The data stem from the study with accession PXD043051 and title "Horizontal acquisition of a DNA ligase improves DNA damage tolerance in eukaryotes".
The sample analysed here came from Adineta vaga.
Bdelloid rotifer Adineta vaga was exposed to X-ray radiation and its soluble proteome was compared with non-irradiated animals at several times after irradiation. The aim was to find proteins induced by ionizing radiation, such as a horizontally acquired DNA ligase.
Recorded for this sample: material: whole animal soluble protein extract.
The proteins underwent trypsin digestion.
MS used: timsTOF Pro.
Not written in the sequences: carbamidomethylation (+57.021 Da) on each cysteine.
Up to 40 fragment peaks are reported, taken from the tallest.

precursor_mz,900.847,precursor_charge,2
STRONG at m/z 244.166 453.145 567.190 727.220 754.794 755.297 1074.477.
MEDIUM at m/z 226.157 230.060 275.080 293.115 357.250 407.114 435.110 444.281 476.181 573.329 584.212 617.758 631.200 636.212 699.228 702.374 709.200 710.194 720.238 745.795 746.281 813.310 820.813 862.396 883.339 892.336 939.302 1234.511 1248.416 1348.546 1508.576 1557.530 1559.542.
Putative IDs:
  YECNCPDCEESIPK, 99%
Mods: only the fixed ones; Chemical formula: C72H109N19O29S3; Matched intensity: 85%; Cleavages seen: 10 of 13; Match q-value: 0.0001; Measured neutral mass: 1799.679 Da; Order not shown by the fragments: Y1-E2, P6-D7, P13-K14
Matched peaks: [(226.157, "y2-H2O"), (244.166, "y2"), (275.080, "CN internal"), (293.115, "b2"), (357.250, "y3"), (435.110, "CNC internal"), (444.281, "y4"), (453.145, "b3"), (567.190, "b4"), (573.329, "y5"), (617.758, "y10^2+"), (631.200, "PDCEE internal"), (699.228, "a5"), (702.374, "y6"), (709.200, "b5-H2O"), (710.194, "b5-NH3"), (727.220, "b5"), (745.795, "y12-H2O^2+"), (746.281, "y12-NH3^2+"), (754.794, "y12^2+"), (755.297, "y12^2+ M+1"), (862.396, "y7"), (892.336, "p-NH3^2+"), (939.302, "b7"), (1074.477, "y9"), (1234.511, "y10"), (1348.546, "y11"), (1508.576, "y12"), (1557.530, "b12")]